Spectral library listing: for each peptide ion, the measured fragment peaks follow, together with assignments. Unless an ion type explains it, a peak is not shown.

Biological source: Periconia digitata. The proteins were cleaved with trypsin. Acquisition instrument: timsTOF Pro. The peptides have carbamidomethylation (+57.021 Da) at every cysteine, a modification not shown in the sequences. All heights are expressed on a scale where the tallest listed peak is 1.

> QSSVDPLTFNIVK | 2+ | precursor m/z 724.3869
285.117	0.02 (b3-18)
303.133	0.04 (b3)
384.187	0.04 (b4-18)
402.198	0.03 (b4)
473.303	0.07 (y4)
499.212	0.09 (b5-18)
500.187	0.05 (b5-17)
517.221	0.13 (b5)
523.793	0.09 (y9^2)
573.334	0.03 (y10^2)
620.372	0.10 (y5)
710.329	0.02 (b7-17)
721.419	0.14 (y6)
810.412	0.02 (b8-18)
834.508	0.09 (y7)
913.538	0.02 (y8-18)
931.557	1.00 (y8)
1046.582	0.38 (y9)
1145.650	0.09 (y10)
1184.573	0.02 (b11-18)
1232.692	0.08 (y11)
1283.677	0.03 (b12-18)
1319.716	0.03 (y12)
Match confidence: confident

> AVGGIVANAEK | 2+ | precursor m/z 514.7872
285.150	0.03 (b4)
347.193	0.01 (y3)
370.240	0.02 (a5)
398.237	0.05 (b5)
479.266	0.01 (y10^2)
532.269	0.08 (y5)
613.331	0.01 (y6-18)
631.334	0.23 (y6)
744.415	0.14 (y7)
784.417	0.01 (y8-17)
801.441	0.06 (y8)
858.463	1.00 (y9)
957.522	0.03 (y10)
Match confidence: confident

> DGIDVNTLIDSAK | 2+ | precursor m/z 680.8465
268.129	0.02 (b3-18)
286.135	0.09 (b3)
305.175	0.04 (y3)
401.160	0.25 (b4)
420.201	0.10 (y4)
482.229	0.02 (b5-18)
500.240	0.04 (b5)
533.286	0.17 (y5)
594.818	0.04 (y11^2)
596.256	0.02 (b6-18)
614.340	0.02 (y12-18^2)
623.327	0.03 (y12^2)
646.372	0.17 (y6)
698.297	0.04 (b7-17)
747.421	0.37 (y7)
810.390	0.03 (b8-18)
843.448	0.08 (y8-18)
844.439	0.21 (y8-17)
861.462	0.98 (y8)
924.460	0.02 (b9-17)
943.500	0.02 (y9-17)
960.530	0.48 (y9)
1057.549	0.02 (y10-18)
1058.527	0.08 (y10-17)
1075.554	1.00 (y10)
1360.689	0.06 (p)
Match confidence: confident

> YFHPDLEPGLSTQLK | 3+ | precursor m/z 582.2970
311.133	0.04 (b2)
345.212	0.04 (y6^2)
451.699	0.06 (b7^2)
489.303	0.03 (y4)
528.730	0.04 (b9^2)
576.323	0.35 (y5)
576.627	0.05 (p-17^3)
660.282	0.03 (b5)
689.422	0.07 (y6)
717.880	0.04 (y13^2)
728.414	0.03 (y7-18)
745.365	0.05 (a6)
746.433	0.46 (y7)
773.353	0.18 (b6)
843.494	0.78 (y8)
874.407	0.04 (a7)
884.390	0.05 (b7-18)
902.399	1.00 (b7)
1056.462	0.14 (b9)
Match confidence: confident

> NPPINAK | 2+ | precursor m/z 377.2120
422.239	0.02 (b4)
428.245	0.03 (y4-17)
445.279	0.08 (y4)
493.277	0.02 (int. PPINA)
519.250	0.01 (b5-17)
525.307	0.04 (y5-17)
542.324	1.00 (y5)
590.301	0.04 (b6-17)
639.374	0.18 (y6)
Match confidence: fairly confident